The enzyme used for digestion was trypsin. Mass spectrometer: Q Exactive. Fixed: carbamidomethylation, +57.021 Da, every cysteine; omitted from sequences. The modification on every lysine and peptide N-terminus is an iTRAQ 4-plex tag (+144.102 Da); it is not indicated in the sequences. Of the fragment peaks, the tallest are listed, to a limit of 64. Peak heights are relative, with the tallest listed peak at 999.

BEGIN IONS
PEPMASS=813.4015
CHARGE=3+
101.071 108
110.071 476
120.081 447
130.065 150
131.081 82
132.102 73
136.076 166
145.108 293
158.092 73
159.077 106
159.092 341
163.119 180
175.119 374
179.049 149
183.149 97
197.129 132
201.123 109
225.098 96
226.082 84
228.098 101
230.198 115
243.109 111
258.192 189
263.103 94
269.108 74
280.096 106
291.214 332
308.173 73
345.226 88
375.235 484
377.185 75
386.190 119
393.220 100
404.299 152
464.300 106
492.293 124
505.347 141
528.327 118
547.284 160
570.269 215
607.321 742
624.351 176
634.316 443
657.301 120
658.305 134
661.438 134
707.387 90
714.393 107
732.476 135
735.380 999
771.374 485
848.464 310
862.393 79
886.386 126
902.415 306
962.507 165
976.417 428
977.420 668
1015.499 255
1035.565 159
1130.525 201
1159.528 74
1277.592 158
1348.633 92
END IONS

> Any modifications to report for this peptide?
No, nothing to report.

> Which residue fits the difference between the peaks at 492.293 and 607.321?
The separation is 115.028, consistent with aspartate (D) at residue mass 115.027.

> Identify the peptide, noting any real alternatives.
1. LSFDQINQAFDLMHSGDSIR - 99%

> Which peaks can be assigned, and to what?
b5: 735.38
b4: 607.32
y7: 771.37
y3: 375.24
H immonium: 110.07
F immonium: 120.08
y6: 634.32
y1: 175.12
b6: 848.46
y8: 902.42
tag ion: 145.11
y9: 1015.50
y10: 1130.53
b1: 258.19
b7: 962.51
y5: 547.28
y11: 1277.59
b3: 492.29
y7^2: 386.19
a1: 230.20
int(NQ): 243.11
int(SI): 201.12
Q immonium: 101.07
a3: 464.30
int(HS): 225.10
int(FD): 263.10
y12: 1348.63
a5: 707.39
b2: 345.23
y7-H2O^2: 377.19
int(MH): 269.11
y1-NH3: 158.09

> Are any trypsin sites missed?
The peptide contains none.